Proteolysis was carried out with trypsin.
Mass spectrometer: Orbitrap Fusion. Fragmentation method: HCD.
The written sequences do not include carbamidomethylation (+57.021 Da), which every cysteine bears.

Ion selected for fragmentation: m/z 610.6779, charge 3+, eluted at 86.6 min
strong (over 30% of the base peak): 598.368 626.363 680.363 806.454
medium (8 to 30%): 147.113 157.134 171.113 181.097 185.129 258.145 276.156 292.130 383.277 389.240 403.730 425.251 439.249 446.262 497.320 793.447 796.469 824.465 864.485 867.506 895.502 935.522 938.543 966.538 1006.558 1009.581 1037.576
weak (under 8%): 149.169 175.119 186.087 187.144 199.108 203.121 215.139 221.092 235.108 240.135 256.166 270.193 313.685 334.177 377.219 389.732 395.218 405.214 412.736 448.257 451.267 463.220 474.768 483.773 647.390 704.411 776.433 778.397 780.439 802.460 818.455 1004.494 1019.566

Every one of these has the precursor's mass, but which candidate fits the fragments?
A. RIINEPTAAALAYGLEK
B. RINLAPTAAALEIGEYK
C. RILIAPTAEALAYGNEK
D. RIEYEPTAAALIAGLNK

Final answer: A, RIINEPTAAALAYGLEK. How many b and y ions does each candidate match? 21 for A, 3 for B, 4 for C and 2 for D.

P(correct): 0.99
Fragment ions: 147.113 y1, 157.134 internal AL-CO, 171.113 internal GL, 181.097 internal PT-H2O, 185.129 internal AL, 199.108 internal PT, 221.092 internal YG, 235.108 internal AY, 256.166 internal AAL, 258.145 y2-H2O, 270.193 b2, 276.156 y2, 292.130 internal AYG, 313.685 b5^2, 334.177 internal YGL, 383.277 b3, 389.240 y3, 403.730 b7-H2O^2, 405.214 internal LAYG, 412.736 b7^2, 439.249 b8-H2O^2, 446.262 y4, 448.257 b8^2, 463.220 internal YGLE, 474.768 b9-H2O^2, 483.773 b9^2, 497.320 b4, 598.368 a5, 626.363 b5, 680.363 y6, 793.447 y7, 796.469 a7, 806.454 b7-H2O, 824.465 b7, 864.485 y8, 867.506 a8, 895.502 b8, 935.522 y9, 938.543 a9, 966.538 b9, 1006.558 y10, 1009.581 a10, 1019.566 b10-H2O, 1037.576 b10